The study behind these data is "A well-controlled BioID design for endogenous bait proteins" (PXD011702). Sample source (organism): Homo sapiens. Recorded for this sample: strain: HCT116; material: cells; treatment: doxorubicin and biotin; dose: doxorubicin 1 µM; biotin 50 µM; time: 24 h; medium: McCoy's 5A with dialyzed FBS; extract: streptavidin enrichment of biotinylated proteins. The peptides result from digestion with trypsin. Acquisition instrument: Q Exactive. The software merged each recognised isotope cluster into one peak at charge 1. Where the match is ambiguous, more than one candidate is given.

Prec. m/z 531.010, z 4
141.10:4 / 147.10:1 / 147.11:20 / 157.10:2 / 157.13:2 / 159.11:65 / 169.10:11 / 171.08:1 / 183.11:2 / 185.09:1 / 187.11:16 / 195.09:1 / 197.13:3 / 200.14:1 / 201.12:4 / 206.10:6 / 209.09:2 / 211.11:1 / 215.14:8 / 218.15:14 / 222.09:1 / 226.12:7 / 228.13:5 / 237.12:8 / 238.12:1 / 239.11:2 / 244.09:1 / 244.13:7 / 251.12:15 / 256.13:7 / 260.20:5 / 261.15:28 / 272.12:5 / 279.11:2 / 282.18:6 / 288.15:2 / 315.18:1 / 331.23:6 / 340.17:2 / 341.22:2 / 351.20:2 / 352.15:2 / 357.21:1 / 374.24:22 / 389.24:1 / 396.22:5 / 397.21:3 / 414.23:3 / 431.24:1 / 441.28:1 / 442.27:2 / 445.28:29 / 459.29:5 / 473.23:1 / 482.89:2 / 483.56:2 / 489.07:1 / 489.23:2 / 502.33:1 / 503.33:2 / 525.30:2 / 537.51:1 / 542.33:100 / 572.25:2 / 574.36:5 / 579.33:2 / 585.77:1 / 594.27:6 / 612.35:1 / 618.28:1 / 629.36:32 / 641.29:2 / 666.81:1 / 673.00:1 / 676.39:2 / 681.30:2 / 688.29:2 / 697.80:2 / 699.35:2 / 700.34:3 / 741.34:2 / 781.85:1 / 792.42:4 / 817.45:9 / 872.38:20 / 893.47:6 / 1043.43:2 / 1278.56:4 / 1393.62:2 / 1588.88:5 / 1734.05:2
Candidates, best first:
#1 SVTCTYSPALNKM(ox)FCQLAK: 0.90
PTMs: oxidation on M13
Calculated mass: 2120.0105 Da
Share of listed intensity explained: 28%
Cleavages seen: 6 of 18
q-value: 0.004
Protein match: Cellular tumor antigen p53 (TP53, P04637)
Residues: 121-139
Residues whose order the peaks leave open: S1-V2, C4-C15
Peak identities: 147.11 y1, 159.11 a2, 169.10 b2-H2O, 187.11 b2, 200.14 y2-H2O, 201.12 y2-NH3, 218.15 y2, 256.13 internal SPA, 282.18 internal PAL, 288.15 b3, 331.23 y3, 352.15 internal TYS, 396.22 internal PALN, 441.28 y4-H2O, 442.27 y4-NH3, 459.29 y4